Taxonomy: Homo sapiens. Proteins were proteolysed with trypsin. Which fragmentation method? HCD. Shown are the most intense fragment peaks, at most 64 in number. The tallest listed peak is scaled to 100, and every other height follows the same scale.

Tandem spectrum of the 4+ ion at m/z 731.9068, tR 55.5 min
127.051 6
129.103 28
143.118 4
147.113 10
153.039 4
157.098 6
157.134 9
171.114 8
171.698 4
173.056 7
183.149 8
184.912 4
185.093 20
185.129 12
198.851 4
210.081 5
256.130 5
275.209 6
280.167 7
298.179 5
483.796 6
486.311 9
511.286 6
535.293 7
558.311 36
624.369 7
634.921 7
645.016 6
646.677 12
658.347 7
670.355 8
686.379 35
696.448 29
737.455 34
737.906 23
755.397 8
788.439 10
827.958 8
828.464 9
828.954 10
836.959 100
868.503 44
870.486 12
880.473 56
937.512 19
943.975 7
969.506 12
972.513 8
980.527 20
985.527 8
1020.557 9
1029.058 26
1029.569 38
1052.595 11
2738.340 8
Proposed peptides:
* GDPIKILMPSLSPTMEEGNIVKWLKK - near certain, 99%
Modified residues: none
Elemental formula: C133H222N32O37S2
Calculated mass: 2923.5915 Da
Precursor error: +2.2 ppm
From protein: Pyruvate dehydrogenase protein X component, mitochondrial (PDHX, O00330)
Measured neutral mass: 2923.598 Da
Order taken from the database: G1-D2, P3-K5, M15-L24
Peaks accounted for:
147.113	y1 +K
275.209	y2 +K
737.906	y12++
788.439	y13++ +T
836.959	y14++ +P
558.311	y14+++
880.473	y15++ +S
980.527	y17++ +SL
1029.058	y18++ +P
686.379	y18+++
173.056	b2 +GD
511.286	b5 +PIK
624.369	b6 +I
737.455	b7 +L
868.503	b8 +M
1052.595	b10 +PS
129.103	y1-H2O
827.958	y14-H2O++
1020.557	y18-NH3++
157.098	int(PS-CO)
185.093	int(PS)
280.167	int(PSL-H2O)
298.179	int(PSL)
486.311	int(KILM)
696.448	int(PIKILM)
828.464	y14-H2O++ iso1
1029.569	y18++ iso1